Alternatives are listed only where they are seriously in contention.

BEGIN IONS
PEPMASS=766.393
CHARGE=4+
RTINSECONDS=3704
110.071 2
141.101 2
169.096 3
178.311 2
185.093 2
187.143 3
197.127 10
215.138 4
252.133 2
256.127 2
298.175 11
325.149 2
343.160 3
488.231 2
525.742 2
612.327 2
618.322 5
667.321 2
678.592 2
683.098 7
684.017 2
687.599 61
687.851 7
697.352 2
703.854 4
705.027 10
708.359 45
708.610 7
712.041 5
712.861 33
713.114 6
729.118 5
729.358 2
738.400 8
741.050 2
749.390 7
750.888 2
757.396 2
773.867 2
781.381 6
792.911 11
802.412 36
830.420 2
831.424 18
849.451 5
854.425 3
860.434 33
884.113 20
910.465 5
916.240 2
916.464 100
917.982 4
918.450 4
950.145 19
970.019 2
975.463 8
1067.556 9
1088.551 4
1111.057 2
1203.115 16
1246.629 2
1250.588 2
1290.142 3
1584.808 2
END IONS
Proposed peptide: ITTPASSPSSPTTHISPQALLGHYASSPTR, 99%
Monoisotopic mass: 3061.5469 Da
Bonds covered: 17 of 29
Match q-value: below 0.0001
Fragment matches: 618.322 [y6], 781.381 [y7], 918.450 [y8], 975.463 [y9], 488.231 [y9(2+)], 1088.551 [y10], 749.390 [y14(2+)], 1584.808 [y15], 792.911 [y15(2+)], 849.451 [y16(2+)], 917.982 [y17(2+)], 612.327 [y17(3+)], 1067.556 [y20(2+)], 712.041 [y20(3+)], 741.050 [y21(3+)], 1203.115 [y23(2+)], 802.412 [y23(3+)], 1246.629 [y24(2+)], 831.424 [y24(3+)], 1290.142 [y25(2+)], 860.434 [y25(3+)], 884.113 [y26(3+)], 916.464 [y27(3+)], 687.599 [y27(4+)], 950.145 [y28(3+)], 712.861 [y28(4+)], 215.138 [b2], 197.127 [b2-H2O], 298.175 [b3-H2O], 187.143 [a2], 141.101 [int. PA-CO], 169.096 [int. PA], 185.093 [int. SP], 256.127 [int. PAS], 343.160 [int. PASS], 110.071 [H immonium], 687.851 [y27(4+) M+1], 713.114 [y28(4+) M+1]

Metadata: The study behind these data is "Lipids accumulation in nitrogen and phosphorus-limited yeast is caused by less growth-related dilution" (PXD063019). Species in the dataset: Yarrowia lipolytica and Rhodotorula toruloides. Sample details: strain: IFO0880; material: cells; method: label-free data-dependent acquisition, Orbitrap Fusion Lumos. Proteolysis: trypsin. Note that fragmentation was by HCD.